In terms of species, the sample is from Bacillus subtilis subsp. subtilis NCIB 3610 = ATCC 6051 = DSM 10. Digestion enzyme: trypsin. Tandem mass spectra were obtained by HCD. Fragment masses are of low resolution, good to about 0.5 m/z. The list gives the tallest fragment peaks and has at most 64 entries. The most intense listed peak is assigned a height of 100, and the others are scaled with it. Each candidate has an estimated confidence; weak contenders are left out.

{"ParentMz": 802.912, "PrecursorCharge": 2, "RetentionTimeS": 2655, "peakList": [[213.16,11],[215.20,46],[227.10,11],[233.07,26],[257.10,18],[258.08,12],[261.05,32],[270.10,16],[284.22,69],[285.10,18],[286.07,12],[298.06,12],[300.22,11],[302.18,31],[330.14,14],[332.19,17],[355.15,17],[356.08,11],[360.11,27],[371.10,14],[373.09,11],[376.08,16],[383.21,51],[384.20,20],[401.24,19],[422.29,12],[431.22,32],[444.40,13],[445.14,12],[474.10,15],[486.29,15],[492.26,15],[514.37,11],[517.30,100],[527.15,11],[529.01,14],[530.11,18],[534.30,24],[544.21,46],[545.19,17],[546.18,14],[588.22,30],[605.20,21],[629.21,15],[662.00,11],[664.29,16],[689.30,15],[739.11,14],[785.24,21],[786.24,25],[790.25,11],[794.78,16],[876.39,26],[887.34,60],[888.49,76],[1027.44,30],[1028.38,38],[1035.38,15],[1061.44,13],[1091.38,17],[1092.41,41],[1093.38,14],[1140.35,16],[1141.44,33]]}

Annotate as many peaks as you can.
431.22: y4
544.21: y5
790.25: y7
887.34: y8
444.40: y8^2
1091.38: y10
215.20: b2
302.18: b3
401.24: b4
514.37: b5
1061.44: b10
284.22: b3-H2O
383.21: b4-H2O
486.29: a5
545.19: y5 isotope

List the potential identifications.
TISVIGM[Oxidation]PMDLGQAR (very high)

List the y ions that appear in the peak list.
y4, y5, y7, y8 and y10.

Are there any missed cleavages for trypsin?
It has none.

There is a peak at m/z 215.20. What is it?
Ion b2 is the peak at m/z 215.20: the first 2 residues (TI), charge 1+.